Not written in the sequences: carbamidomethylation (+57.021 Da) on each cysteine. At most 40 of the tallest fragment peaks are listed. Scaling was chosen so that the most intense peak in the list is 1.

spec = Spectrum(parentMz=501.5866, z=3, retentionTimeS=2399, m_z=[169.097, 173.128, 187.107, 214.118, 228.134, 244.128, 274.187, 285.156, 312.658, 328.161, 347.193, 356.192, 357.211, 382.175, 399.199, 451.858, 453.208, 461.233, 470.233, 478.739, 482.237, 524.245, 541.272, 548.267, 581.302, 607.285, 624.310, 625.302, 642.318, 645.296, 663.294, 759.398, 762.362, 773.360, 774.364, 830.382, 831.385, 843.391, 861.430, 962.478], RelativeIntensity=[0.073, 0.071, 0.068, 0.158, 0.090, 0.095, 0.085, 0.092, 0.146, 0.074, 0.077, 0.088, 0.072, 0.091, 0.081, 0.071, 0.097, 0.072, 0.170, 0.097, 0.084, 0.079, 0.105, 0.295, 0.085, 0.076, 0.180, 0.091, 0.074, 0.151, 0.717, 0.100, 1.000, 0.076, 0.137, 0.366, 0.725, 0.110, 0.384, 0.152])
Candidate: AAAAANATVVDSNAEK (confident, 99%)
Error: +0.5 ppm
Explained intensity: 56%
Cleavages seen: 11 of 15
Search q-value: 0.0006
Assignments:
b3: 214.12
b4: 285.16
internal-AAAN: 328.16
y3: 347.19
b5: 356.19
b6-NH3: 453.21
y4: 461.23
b6: 470.23
b7-NH3: 524.25
b7: 541.27
y5: 548.27
b8-H2O: 624.31
b8: 642.32
y6: 663.29
y7: 762.36
y8: 861.43
y9: 962.48

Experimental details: The sample analysed here came from Arabidopsis thaliana. The digestion used trypsin.